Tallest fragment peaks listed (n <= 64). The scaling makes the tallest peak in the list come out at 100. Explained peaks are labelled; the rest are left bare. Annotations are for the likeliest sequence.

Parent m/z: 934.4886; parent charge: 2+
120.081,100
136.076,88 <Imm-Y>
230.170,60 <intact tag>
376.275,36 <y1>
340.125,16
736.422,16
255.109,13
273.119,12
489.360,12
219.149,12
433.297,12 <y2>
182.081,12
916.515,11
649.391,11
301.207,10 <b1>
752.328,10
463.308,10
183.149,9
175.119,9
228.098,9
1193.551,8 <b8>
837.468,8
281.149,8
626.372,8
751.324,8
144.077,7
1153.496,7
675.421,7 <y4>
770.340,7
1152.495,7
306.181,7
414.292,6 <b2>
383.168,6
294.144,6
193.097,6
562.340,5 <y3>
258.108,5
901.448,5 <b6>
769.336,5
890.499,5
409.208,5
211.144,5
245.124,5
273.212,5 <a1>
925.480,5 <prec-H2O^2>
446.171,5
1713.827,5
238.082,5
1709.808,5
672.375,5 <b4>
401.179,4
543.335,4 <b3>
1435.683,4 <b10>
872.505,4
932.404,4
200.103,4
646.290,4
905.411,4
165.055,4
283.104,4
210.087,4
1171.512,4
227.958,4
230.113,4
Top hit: [TMT6plex]-ALEES[Formyl]NYELEGK[TMT6plex]
Estimated probability: 0.90
Lower-ranked matches: none found
Formula: C76[13C]8H132N16[15N]2O29
Calculated monoisotopic mass: 1866.9617 Da
Precursor mass error: +0.5 ppm
Share of listed intensity explained: 37%
Species: Homo sapiens
Measured neutral mass: 1866.963 Da
Order not fixed by the main ion series: S5-N6, Y7-E8

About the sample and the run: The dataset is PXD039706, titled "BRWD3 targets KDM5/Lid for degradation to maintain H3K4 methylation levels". Taxon: Drosophila melanogaster. Conditions of this sample: material: embryos; time: 18-24 h after egg laying; extract: anti-HA immunoprecipitation; mixed conditions: BRWD3-HA IP and Oregon-R control IP, 3 replicates each. Peptides were produced with trypsin as the protease. Which instrument and fragmentation? Orbitrap Fusion and HCD.